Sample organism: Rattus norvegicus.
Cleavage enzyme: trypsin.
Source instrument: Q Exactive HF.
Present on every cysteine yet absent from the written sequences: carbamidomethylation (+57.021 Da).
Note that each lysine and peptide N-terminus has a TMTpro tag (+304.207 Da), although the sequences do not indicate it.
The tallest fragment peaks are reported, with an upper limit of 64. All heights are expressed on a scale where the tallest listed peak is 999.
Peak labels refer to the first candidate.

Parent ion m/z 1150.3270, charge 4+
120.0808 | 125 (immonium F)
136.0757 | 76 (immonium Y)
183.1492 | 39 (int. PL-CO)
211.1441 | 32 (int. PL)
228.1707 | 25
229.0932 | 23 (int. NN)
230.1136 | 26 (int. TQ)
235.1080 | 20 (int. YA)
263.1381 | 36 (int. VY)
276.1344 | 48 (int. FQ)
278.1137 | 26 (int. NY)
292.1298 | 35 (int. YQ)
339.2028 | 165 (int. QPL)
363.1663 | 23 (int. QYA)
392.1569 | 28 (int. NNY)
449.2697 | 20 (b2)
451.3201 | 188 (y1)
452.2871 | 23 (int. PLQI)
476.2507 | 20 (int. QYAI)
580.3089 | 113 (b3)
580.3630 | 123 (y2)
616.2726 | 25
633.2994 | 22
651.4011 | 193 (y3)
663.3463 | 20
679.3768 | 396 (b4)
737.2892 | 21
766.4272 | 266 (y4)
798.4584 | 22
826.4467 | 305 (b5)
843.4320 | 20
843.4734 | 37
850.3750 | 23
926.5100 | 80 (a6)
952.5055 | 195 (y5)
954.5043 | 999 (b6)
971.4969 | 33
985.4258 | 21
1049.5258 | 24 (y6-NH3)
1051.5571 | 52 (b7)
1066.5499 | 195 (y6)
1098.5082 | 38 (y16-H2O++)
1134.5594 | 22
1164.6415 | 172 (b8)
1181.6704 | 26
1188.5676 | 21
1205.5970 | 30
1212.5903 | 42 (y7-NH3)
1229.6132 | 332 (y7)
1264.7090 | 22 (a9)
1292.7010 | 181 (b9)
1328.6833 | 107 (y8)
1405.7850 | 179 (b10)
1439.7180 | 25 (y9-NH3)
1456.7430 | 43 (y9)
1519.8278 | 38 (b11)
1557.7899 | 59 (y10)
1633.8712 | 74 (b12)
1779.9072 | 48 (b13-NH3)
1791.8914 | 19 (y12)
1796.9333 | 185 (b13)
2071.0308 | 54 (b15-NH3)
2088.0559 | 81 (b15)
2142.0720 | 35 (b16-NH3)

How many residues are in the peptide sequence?
Number of residues: 34.

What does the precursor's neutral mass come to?
4597.279 Da, calculated as (m/z − 1.00728) × 4.

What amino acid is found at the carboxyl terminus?
Lysine (K)

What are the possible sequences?
GSMVFQPLQINNYQYAILGSDYSFTQVYNWDAEK
Confidence in the match: very strong, 99%

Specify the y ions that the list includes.
y1, y2, y3, y4, y5, y6, y7, y8, y9, y10 and y12.

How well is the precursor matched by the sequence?
Theoretical m/z = 1150.3263, thus error = +0.6 ppm.

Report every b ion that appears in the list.
b2, b3, b4, b5, b6, b7, b8, b9, b10, b11, b12, b13 and b15.

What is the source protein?
Leucine-rich glioma-inactivated protein 1 (Lgi1, Q8K4Y5), residues 475 to 508.